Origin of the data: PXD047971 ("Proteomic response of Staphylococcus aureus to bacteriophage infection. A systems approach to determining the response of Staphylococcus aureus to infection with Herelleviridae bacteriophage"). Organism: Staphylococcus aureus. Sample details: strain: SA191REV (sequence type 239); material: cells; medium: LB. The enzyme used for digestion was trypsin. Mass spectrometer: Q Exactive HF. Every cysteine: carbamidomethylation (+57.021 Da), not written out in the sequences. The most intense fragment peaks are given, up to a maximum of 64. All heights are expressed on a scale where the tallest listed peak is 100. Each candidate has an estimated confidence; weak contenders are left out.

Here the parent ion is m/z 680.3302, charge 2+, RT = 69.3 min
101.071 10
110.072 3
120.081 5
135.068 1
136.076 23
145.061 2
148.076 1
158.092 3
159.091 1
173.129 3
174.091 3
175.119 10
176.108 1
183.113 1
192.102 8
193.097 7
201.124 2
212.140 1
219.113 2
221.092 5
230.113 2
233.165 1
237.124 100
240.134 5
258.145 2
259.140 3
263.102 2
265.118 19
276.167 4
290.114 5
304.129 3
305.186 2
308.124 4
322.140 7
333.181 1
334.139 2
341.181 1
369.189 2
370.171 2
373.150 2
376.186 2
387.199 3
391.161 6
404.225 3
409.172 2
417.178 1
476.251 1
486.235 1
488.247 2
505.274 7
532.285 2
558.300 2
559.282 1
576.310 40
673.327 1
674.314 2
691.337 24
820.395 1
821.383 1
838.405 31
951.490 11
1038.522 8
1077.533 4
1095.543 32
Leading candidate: TYGSLFDATQTR - 0.99
Formula: C59H90N16O21
Calculated monoisotopic mass: 1358.6466 Da
Precursor error: -0.6 ppm
Intensity explained: 92%
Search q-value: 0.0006
Precursor neutral mass: 1358.646 Da
Specificity: one end was not made by the enzyme
Stretches of unproven order: T1-Y2
Assigned peaks:
101.071 10 Imm-Q
110.072 3 unassigned
120.081 5 Imm-F
135.068 1 unassigned
136.076 23 Imm-Y
145.061 2 int(GS)
148.076 1 unassigned
158.092 3 y1-NH3
159.091 1 unassigned
173.129 3 int(SL-CO)
174.091 3 unassigned
175.119 10 y1
176.108 1 unassigned
183.113 1 int(SL-H2O)
192.102 8 unassigned
193.097 7 int(YG-CO)
201.124 2 int(SL)
212.140 1 unassigned
219.113 2 unassigned
221.092 5 int(YG)
230.113 2 int(TQ)
233.165 1 unassigned
237.124 100 a2
240.134 5 int(GSL-H2O)
258.145 2 int(GSL)
259.140 3 y2-NH3
263.102 2 int(FD)
265.118 19 b2
276.167 4 y2
290.114 5 int(YGS-H2O)
304.129 3 b3-H2O
305.186 2 unassigned
308.124 4 int(YGS)
322.140 7 b3
333.181 1 unassigned
334.139 2 int(FDA)
341.181 1 unassigned
369.189 2 unassigned
370.171 2 unassigned
373.150 2 unassigned
376.186 2 int(LFD)
387.199 3 y3-NH3
391.161 6 b4-H2O
404.225 3 y3
409.172 2 b4
417.178 1 unassigned
476.251 1 y8²⁺
486.235 1 unassigned
488.247 2 y4-NH3
505.274 7 y4
532.285 2 unassigned
558.300 2 y5-H2O
559.282 1 y5-NH3
576.310 40 y5
673.327 1 y6-H2O
674.314 2 y6-NH3
691.337 24 y6
820.395 1 y7-H2O
821.383 1 y7-NH3
838.405 31 y7
951.490 11 y8
1038.522 8 y9
1077.533 4 y10-H2O
1095.543 32 y10